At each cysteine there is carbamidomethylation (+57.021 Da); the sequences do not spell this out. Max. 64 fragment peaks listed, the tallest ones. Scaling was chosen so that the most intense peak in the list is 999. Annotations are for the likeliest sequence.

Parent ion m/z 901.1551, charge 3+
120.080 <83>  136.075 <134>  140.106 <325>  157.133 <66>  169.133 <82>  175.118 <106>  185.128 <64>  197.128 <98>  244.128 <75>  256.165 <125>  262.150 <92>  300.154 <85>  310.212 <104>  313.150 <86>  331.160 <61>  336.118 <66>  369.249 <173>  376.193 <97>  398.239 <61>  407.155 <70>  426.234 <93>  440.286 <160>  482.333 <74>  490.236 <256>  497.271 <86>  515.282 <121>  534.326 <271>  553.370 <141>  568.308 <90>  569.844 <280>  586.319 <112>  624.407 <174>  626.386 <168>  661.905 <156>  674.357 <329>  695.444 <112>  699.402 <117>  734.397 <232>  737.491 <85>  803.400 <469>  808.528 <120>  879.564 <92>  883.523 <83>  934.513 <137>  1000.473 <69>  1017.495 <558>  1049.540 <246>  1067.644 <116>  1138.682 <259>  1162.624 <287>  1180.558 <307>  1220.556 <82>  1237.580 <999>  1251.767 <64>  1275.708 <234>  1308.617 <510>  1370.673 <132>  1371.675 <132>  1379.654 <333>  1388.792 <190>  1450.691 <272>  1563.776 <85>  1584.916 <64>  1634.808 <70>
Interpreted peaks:
1138.682,b11
569.844,b11^2+
1251.767,b12
626.386,b12^2+
661.905,b13^2+
256.165,internal ALA
369.249,internal LAAI
120.080,imm(F)
What it could be:
  HKFTKALAAIGLAAVMSQSAMAENLK (60%)
Observed mass: 2700.443 Da

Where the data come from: Species listed for the study: Escherichia coli and Homo sapiens. The study tests whether pre-fixing cells with 4% formaldehyde, optionally followed by Triton X-100 permeabilization, preserves cell structure and improves in situ protein labeling and crosslinking for crosslinking mass spectrometry. These runs are monovalent NHS-ester labeling experiments in A549 lung carcinoma cells, comparing live cells with formaldehyde-fixed and fixed plus permeabilized cells, to measure the percent of the proteome labeled. Experimental condition: strain: A549; material: cells; treatment: 4% formaldehyde fixation; dose: 1 mM labeling reagent; time: 30 min labeling; medium: Ham's F-12K with 10% FBS. Cleavage enzyme: trypsin. Peptides were fragmented with HCD and the spectra were recorded on Orbitrap Eclipse.